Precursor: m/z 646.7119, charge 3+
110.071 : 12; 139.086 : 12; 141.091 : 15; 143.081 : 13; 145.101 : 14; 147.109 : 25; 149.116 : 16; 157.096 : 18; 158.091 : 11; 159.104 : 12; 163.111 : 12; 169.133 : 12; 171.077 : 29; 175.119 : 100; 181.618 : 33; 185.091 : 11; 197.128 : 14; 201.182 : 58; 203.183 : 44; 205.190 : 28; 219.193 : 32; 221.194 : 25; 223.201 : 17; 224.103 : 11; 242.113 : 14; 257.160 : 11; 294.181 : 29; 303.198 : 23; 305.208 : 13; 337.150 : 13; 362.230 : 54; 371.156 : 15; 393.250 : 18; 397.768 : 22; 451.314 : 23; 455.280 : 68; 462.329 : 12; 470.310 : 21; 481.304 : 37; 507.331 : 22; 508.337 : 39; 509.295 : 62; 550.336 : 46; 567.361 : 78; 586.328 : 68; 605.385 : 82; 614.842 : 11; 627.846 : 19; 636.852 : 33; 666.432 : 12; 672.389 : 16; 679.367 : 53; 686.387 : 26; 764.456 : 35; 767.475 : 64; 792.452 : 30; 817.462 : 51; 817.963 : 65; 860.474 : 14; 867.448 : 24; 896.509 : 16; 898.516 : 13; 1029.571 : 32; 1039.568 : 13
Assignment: (itraq8)-K(itraq8)D(cam)FDTVPPVVR [0.90]
Chemical formula: C74[13C]14H144N22[15N]2O24 | Calculated mass: 1937.1196 Da | Mass error: -2.9 ppm | Share of listed intensity explained: 34% | Bond coverage: 6 of 10 | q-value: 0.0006 | Precursor neutral mass: 1937.114 Da | Stretches of unproven order: K1-D2, F3-D4, P8-V10
Labelled peaks:
110.071 : 12 unassigned; 139.086 : 12 unassigned; 141.091 : 15 unassigned; 143.081 : 13 unassigned; 145.101 : 14 unassigned; 147.109 : 25 unassigned; 149.116 : 16 unassigned; 157.096 : 18 unassigned; 158.091 : 11 y1-NH3; 159.104 : 12 unassigned; 163.111 : 12 unassigned; 169.133 : 12 unassigned; 171.077 : 29 unassigned; 175.119 : 100 y1; 181.618 : 33 unassigned; 185.091 : 11 unassigned; 197.128 : 14 unassigned; 201.182 : 58 unassigned; 203.183 : 44 unassigned; 205.190 : 28 unassigned; 219.193 : 32 unassigned; 221.194 : 25 unassigned; 223.201 : 17 unassigned; 224.103 : 11 unassigned; 242.113 : 14 unassigned; 257.160 : 11 y2-NH3; 294.181 : 29 internal VPP; 303.198 : 23 unassigned; 305.208 : 13 unassigned; 337.150 : 13 unassigned; 362.230 : 54 unassigned; 371.156 : 15 unassigned; 393.250 : 18 internal VPPV; 397.768 : 22 unassigned; 451.314 : 23 unassigned; 455.280 : 68 b2^2; 462.329 : 12 unassigned; 470.310 : 21 y4; 481.304 : 37 unassigned; 507.331 : 22 unassigned; 508.337 : 39 unassigned; 509.295 : 62 unassigned; 550.336 : 46 y5-NH3; 567.361 : 78 y5; 586.328 : 68 b4^2; 605.385 : 82 unassigned; 614.842 : 11 unassigned; 627.846 : 19 b5-H2O^2; 636.852 : 33 b5^2; 666.432 : 12 y6; 672.389 : 16 unassigned; 679.367 : 53 unassigned; 686.387 : 26 b6^2; 764.456 : 35 unassigned; 767.475 : 64 y7; 792.452 : 30 unassigned; 817.462 : 51 unassigned; 817.963 : 65 unassigned; 860.474 : 14 unassigned; 867.448 : 24 unassigned; 896.509 : 16 unassigned; 898.516 : 13 unassigned; 1029.571 : 32 y9; 1039.568 : 13 unassigned

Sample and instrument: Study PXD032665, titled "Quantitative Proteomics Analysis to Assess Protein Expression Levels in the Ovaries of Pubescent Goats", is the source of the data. Organism of origin: Capra hircus. Sample conditions: strain: Anhui white goat; material: ovary; itraq mix: prepubertal and pubertal ovaries. For digestion, trypsin was used. Measured on Q Exactive HF.